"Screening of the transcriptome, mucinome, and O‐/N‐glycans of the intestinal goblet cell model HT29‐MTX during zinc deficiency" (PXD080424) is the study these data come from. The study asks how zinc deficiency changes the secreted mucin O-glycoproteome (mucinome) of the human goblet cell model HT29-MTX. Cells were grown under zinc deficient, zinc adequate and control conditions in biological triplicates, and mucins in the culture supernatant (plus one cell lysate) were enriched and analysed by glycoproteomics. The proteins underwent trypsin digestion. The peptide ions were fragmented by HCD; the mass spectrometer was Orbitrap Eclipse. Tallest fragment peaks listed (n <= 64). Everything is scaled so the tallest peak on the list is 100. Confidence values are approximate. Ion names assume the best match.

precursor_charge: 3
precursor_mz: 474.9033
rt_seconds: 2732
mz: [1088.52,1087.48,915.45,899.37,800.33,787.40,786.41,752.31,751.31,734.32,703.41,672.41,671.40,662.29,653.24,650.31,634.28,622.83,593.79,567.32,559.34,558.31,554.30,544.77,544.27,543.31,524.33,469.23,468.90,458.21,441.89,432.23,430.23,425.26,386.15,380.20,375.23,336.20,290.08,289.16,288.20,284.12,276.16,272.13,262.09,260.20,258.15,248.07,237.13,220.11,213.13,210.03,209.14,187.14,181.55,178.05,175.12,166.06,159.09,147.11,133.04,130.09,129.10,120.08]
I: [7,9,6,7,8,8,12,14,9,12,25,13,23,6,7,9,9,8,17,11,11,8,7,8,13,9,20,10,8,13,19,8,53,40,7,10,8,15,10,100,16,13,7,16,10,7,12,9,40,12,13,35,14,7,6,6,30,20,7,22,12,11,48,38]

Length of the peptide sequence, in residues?
The peptide is 12 residues long.

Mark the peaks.
120.08: immonium F | 129.10: y1-H2O | 130.09: y1-NH3 | 133.04: a1 | 147.11: y1 | 258.15: y2-H2O | 262.09: a2 | 276.16: y2 | 284.12: PGE internal | 290.08: b2 | 336.20: y6²⁺ | 430.23: y4 | 468.90: parent-H2O³⁺ | 469.23: parent-NH3³⁺ | 543.31: y5 | 558.31: y10-H2O²⁺ | 567.32: y10²⁺ | 622.83: y11-H2O²⁺ | 671.40: y6

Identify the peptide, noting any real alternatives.
C(+57.02)EESFVKIPGEK (99%)

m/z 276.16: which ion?
m/z 276.16 is labelled y2, which refers to the last 2 residues (EK), charge 1+.

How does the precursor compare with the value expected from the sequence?
Expected m/z 474.9026; deviation +1.4 ppm.

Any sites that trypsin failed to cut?
Yes: after K7 (1 in all).

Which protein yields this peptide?
Complement decay-accelerating factor (CD55, P08174), residues 65 to 76.